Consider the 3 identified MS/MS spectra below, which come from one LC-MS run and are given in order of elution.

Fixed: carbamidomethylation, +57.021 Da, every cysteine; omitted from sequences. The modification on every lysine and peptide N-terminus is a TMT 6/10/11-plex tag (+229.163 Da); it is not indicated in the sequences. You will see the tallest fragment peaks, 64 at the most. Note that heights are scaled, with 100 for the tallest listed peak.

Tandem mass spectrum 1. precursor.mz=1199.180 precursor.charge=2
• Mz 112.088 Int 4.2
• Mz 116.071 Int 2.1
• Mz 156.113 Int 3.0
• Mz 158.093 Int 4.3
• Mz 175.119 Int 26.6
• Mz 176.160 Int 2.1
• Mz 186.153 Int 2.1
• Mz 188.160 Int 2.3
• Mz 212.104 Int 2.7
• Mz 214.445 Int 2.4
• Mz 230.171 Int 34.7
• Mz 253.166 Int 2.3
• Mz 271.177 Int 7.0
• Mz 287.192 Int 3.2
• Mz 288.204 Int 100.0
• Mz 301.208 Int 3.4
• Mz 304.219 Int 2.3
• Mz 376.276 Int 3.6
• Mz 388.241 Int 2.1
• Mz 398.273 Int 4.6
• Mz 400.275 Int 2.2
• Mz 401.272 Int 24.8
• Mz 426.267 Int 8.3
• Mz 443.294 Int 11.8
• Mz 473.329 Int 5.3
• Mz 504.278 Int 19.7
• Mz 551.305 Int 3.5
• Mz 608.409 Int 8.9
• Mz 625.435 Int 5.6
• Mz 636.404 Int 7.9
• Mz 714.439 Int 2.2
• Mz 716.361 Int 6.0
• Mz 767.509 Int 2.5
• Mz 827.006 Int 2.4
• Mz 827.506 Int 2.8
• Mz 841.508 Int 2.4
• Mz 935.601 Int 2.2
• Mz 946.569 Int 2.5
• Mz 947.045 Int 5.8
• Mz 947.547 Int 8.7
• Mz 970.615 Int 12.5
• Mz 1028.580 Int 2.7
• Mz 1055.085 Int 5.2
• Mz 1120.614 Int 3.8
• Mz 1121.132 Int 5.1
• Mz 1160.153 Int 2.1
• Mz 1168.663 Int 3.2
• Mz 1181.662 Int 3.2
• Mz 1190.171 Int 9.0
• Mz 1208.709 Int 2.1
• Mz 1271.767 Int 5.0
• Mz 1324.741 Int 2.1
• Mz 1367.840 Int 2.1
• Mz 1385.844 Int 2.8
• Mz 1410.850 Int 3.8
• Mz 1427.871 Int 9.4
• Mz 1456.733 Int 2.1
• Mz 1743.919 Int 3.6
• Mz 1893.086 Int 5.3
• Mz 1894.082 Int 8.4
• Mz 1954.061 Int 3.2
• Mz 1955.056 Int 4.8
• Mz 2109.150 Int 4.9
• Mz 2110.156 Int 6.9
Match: GRPIPNVSWSKPDTDLR at M+1 (fairly high, 85%)
Identified fragments:
• Mz 112.088 Int 4.2 [imm R-NH3]
• Mz 116.071 Int 2.1 [unknown]
• Mz 156.113 Int 3.0 [unknown]
• Mz 158.093 Int 4.3 [y1-NH3]
• Mz 175.119 Int 26.6 [y1]
• Mz 176.160 Int 2.1 [unknown]
• Mz 186.153 Int 2.1 [unknown]
• Mz 188.160 Int 2.3 [unknown]
• Mz 212.104 Int 2.7 [internal PN]
• Mz 214.445 Int 2.4 [unknown]
• Mz 230.171 Int 34.7 [whole tag]
• Mz 253.166 Int 2.3 [unknown]
• Mz 271.177 Int 7.0 [y2-NH3]
• Mz 287.192 Int 3.2 [b1]
• Mz 288.204 Int 100.0 [y2]
• Mz 301.208 Int 3.4 [unknown]
• Mz 304.219 Int 2.3 [unknown]
• Mz 376.276 Int 3.6 [unknown]
• Mz 388.241 Int 2.1 [unknown]
• Mz 398.273 Int 4.6 [unknown]
• Mz 400.275 Int 2.2 [unknown]
• Mz 401.272 Int 24.8 [unknown]
• Mz 426.267 Int 8.3 [b2-NH3]
• Mz 443.294 Int 11.8 [b2]
• Mz 473.329 Int 5.3 [unknown]
• Mz 504.278 Int 19.7 [y4]
• Mz 551.305 Int 3.5 [unknown]
• Mz 608.409 Int 8.9 [unknown]
• Mz 625.435 Int 5.6 [unknown]
• Mz 636.404 Int 7.9 [b4-NH3]
• Mz 714.439 Int 2.2 [unknown]
• Mz 716.361 Int 6.0 [y6]
• Mz 767.509 Int 2.5 [unknown]
• Mz 827.006 Int 2.4 [unknown]
• Mz 827.506 Int 2.8 [unknown]
• Mz 841.508 Int 2.4 [unknown]
• Mz 935.601 Int 2.2 [unknown]
• Mz 946.569 Int 2.5 [b7-NH3]
• Mz 947.045 Int 5.8 [b13²⁺]
• Mz 947.547 Int 8.7 [b13²⁺ 13C]
• Mz 970.615 Int 12.5 [unknown]
• Mz 1028.580 Int 2.7 [unknown]
• Mz 1055.085 Int 5.2 [b15²⁺]
• Mz 1120.614 Int 3.8 [unknown]
• Mz 1121.132 Int 5.1 [unknown]
• Mz 1160.153 Int 2.1 [unknown]
• Mz 1168.663 Int 3.2 [unknown]
• Mz 1181.662 Int 3.2 [unknown]
• Mz 1190.171 Int 9.0 [precursor-NH3²⁺]
• Mz 1208.709 Int 2.1 [unknown]
• Mz 1271.767 Int 5.0 [unknown]
• Mz 1324.741 Int 2.1 [unknown]
• Mz 1367.840 Int 2.1 [unknown]
• Mz 1385.844 Int 2.8 [unknown]
• Mz 1410.850 Int 3.8 [unknown]
• Mz 1427.871 Int 9.4 [unknown]
• Mz 1456.733 Int 2.1 [unknown]
• Mz 1743.919 Int 3.6 [y13]
• Mz 1893.086 Int 5.3 [b13]
• Mz 1894.082 Int 8.4 [b13 13C]
• Mz 1954.061 Int 3.2 [y15]
• Mz 1955.056 Int 4.8 [y15 13C]
• Mz 2109.150 Int 4.9 [b15]
• Mz 2110.156 Int 6.9 [y16]

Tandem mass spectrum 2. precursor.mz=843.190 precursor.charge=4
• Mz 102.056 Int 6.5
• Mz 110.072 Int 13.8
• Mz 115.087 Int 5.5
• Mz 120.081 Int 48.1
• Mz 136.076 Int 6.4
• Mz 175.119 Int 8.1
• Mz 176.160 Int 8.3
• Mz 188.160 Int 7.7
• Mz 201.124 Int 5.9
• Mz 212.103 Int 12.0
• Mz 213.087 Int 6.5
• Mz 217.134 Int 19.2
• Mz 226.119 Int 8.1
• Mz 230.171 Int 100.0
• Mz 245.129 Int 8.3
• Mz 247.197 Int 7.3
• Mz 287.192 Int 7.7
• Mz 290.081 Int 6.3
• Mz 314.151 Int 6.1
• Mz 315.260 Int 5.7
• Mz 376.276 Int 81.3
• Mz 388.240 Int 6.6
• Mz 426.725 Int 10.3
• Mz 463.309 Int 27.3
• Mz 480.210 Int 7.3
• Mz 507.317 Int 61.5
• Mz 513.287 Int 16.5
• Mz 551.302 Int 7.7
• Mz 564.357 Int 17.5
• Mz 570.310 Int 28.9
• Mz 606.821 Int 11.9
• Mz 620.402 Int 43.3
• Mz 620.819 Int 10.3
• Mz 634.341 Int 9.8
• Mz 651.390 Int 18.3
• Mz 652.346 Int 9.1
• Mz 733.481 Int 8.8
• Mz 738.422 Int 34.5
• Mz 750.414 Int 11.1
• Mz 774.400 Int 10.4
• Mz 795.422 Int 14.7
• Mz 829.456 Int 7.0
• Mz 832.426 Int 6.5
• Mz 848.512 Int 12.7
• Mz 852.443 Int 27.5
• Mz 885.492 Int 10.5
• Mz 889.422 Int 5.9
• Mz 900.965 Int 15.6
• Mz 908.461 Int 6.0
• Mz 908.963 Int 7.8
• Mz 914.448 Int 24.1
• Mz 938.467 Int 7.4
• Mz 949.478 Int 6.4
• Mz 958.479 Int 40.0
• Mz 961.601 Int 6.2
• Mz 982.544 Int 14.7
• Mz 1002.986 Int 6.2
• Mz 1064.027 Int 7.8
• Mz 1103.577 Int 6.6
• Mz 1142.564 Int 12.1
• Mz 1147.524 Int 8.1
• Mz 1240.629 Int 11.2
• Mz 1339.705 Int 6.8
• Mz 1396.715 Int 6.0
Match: GPEGPQGPPGHVGPP[Oxidation]GPDECEILDIIMK at M+2 (fairly high, 90%) / GPEGPQGPPGHVGP[Oxidation]PGPDECEILDIIMK at M+2 (very low, 5%)
Localization is not certain.
Identified fragments under the best match:
• Mz 102.056 Int 6.5 [imm E]
• Mz 110.072 Int 13.8 [imm H]
• Mz 115.087 Int 5.5 [unknown]
• Mz 120.081 Int 48.1 [unknown]
• Mz 136.076 Int 6.4 [unknown]
• Mz 175.119 Int 8.1 [unknown]
• Mz 176.160 Int 8.3 [unknown]
• Mz 188.160 Int 7.7 [unknown]
• Mz 201.124 Int 5.9 [unknown]
• Mz 212.103 Int 12.0 [unknown]
• Mz 213.087 Int 6.5 [unknown]
• Mz 217.134 Int 19.2 [unknown]
• Mz 226.119 Int 8.1 [unknown]
• Mz 230.171 Int 100.0 [whole tag]
• Mz 245.129 Int 8.3 [unknown]
• Mz 247.197 Int 7.3 [unknown]
• Mz 287.192 Int 7.7 [b1]
• Mz 290.081 Int 6.3 [unknown]
• Mz 314.151 Int 6.1 [unknown]
• Mz 315.260 Int 5.7 [unknown]
• Mz 376.276 Int 81.3 [y1]
• Mz 388.240 Int 6.6 [unknown]
• Mz 426.725 Int 10.3 [unknown]
• Mz 463.309 Int 27.3 [unknown]
• Mz 480.210 Int 7.3 [internal PP[Oxidation]GPD]
• Mz 507.317 Int 61.5 [y2]
• Mz 513.287 Int 16.5 [b3]
• Mz 551.302 Int 7.7 [unknown]
• Mz 564.357 Int 17.5 [unknown]
• Mz 570.310 Int 28.9 [b4]
• Mz 606.821 Int 11.9 [unknown]
• Mz 620.402 Int 43.3 [y3]
• Mz 620.819 Int 10.3 [b11²⁺]
• Mz 634.341 Int 9.8 [unknown]
• Mz 651.390 Int 18.3 [unknown]
• Mz 652.346 Int 9.1 [unknown]
• Mz 733.481 Int 8.8 [y4]
• Mz 738.422 Int 34.5 [unknown]
• Mz 750.414 Int 11.1 [unknown]
• Mz 774.400 Int 10.4 [unknown]
• Mz 795.422 Int 14.7 [b6]
• Mz 829.456 Int 7.0 [unknown]
• Mz 832.426 Int 6.5 [b16²⁺]
• Mz 848.512 Int 12.7 [y5]
• Mz 852.443 Int 27.5 [b7]
• Mz 885.492 Int 10.5 [unknown]
• Mz 889.422 Int 5.9 [unknown]
• Mz 900.965 Int 15.6 [unknown]
• Mz 908.461 Int 6.0 [unknown]
• Mz 908.963 Int 7.8 [unknown]
• Mz 914.448 Int 24.1 [unknown]
• Mz 938.467 Int 7.4 [b18²⁺]
• Mz 949.478 Int 6.4 [unknown]
• Mz 958.479 Int 40.0 [unknown]
• Mz 961.601 Int 6.2 [y6]
• Mz 982.544 Int 14.7 [unknown]
• Mz 1002.986 Int 6.2 [b19²⁺]
• Mz 1064.027 Int 7.8 [unknown]
• Mz 1103.577 Int 6.6 [b10]
• Mz 1142.564 Int 12.1 [unknown]
• Mz 1147.524 Int 8.1 [b21²⁺]
• Mz 1240.629 Int 11.2 [b11]
• Mz 1339.705 Int 6.8 [b12]
• Mz 1396.715 Int 6.0 [b13]

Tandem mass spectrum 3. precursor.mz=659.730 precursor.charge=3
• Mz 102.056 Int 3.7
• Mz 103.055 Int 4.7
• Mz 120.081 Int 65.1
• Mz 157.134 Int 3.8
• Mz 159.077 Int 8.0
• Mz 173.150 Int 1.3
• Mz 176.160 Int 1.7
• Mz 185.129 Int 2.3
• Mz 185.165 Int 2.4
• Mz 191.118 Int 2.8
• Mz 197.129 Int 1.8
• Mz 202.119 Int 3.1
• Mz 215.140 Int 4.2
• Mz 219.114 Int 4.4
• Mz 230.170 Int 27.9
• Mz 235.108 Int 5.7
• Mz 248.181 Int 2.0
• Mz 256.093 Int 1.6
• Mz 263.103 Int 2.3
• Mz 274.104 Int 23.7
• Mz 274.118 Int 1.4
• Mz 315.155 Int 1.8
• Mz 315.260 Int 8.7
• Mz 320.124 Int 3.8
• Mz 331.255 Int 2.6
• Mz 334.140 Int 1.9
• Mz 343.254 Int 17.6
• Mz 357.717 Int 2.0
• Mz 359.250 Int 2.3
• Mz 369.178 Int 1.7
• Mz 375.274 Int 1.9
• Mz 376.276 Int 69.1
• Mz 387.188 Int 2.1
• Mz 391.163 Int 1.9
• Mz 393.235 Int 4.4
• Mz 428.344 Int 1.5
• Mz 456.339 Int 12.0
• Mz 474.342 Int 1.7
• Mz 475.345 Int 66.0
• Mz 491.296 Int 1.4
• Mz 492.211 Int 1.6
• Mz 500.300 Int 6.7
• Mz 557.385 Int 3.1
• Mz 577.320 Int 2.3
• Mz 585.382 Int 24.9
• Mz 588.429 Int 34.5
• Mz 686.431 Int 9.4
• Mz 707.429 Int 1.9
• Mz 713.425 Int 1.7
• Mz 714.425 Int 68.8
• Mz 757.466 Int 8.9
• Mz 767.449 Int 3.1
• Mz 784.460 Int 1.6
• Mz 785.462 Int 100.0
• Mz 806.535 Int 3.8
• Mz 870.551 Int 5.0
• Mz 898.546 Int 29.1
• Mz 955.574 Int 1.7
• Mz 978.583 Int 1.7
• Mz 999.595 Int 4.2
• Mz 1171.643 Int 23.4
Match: ILEEAITGDFALVK (high, 99%)
Identified fragments:
• Mz 102.056 Int 3.7 [imm E]
• Mz 103.055 Int 4.7 [unknown]
• Mz 120.081 Int 65.1 [imm F]
• Mz 157.134 Int 3.8 [internal AI-CO]
• Mz 159.077 Int 8.0 [internal TG]
• Mz 173.150 Int 1.3 [unknown]
• Mz 176.160 Int 1.7 [unknown]
• Mz 185.129 Int 2.3 [internal AI]
• Mz 185.165 Int 2.4 [unknown]
• Mz 191.118 Int 2.8 [internal FA-CO]
• Mz 197.129 Int 1.8 [internal IT-H2O]
• Mz 202.119 Int 3.1 [unknown]
• Mz 215.140 Int 4.2 [internal IT]
• Mz 219.114 Int 4.4 [internal FA]
• Mz 230.170 Int 27.9 [whole tag]
• Mz 235.108 Int 5.7 [internal DF-CO]
• Mz 248.181 Int 2.0 [unknown]
• Mz 256.093 Int 1.6 [internal TGD-H2O]
• Mz 263.103 Int 2.3 [internal DF]
• Mz 274.104 Int 23.7 [internal TGD]
• Mz 274.118 Int 1.4 [unknown]
• Mz 315.155 Int 1.8 [unknown]
• Mz 315.260 Int 8.7 [a1]
• Mz 320.124 Int 3.8 [internal GDF]
• Mz 331.255 Int 2.6 [unknown]
• Mz 334.140 Int 1.9 [internal DFA]
• Mz 343.254 Int 17.6 [b1]
• Mz 357.717 Int 2.0 [unknown]
• Mz 359.250 Int 2.3 [y1-NH3]
• Mz 369.178 Int 1.7 [unknown]
• Mz 375.274 Int 1.9 [unknown]
• Mz 376.276 Int 69.1 [y1]
• Mz 387.188 Int 2.1 [internal ITGD]
• Mz 391.163 Int 1.9 [internal GDFA]
• Mz 393.235 Int 4.4 [unknown]
• Mz 428.344 Int 1.5 [a2]
• Mz 456.339 Int 12.0 [b2]
• Mz 474.342 Int 1.7 [unknown]
• Mz 475.345 Int 66.0 [y2]
• Mz 491.296 Int 1.4 [unknown]
• Mz 492.211 Int 1.6 [unknown]
• Mz 500.300 Int 6.7 [unknown]
• Mz 557.385 Int 3.1 [a3]
• Mz 577.320 Int 2.3 [unknown]
• Mz 585.382 Int 24.9 [b3]
• Mz 588.429 Int 34.5 [y3]
• Mz 686.431 Int 9.4 [a4]
• Mz 707.429 Int 1.9 [unknown]
• Mz 713.425 Int 1.7 [unknown]
• Mz 714.425 Int 68.8 [b4]
• Mz 757.466 Int 8.9 [a5]
• Mz 767.449 Int 3.1 [b5-H2O]
• Mz 784.460 Int 1.6 [unknown]
• Mz 785.462 Int 100.0 [b5]
• Mz 806.535 Int 3.8 [y5]
• Mz 870.551 Int 5.0 [a6]
• Mz 898.546 Int 29.1 [b6]
• Mz 955.574 Int 1.7 [unknown]
• Mz 978.583 Int 1.7 [y7]
• Mz 999.595 Int 4.2 [b7]
• Mz 1171.643 Int 23.4 [b9]

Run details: The specimen is from Mus musculus. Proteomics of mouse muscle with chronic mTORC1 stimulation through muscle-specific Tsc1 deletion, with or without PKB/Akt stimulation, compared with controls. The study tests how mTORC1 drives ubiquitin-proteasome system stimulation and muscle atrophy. The proteins had been digested by trypsin. Source instrument: Q Exactive HF.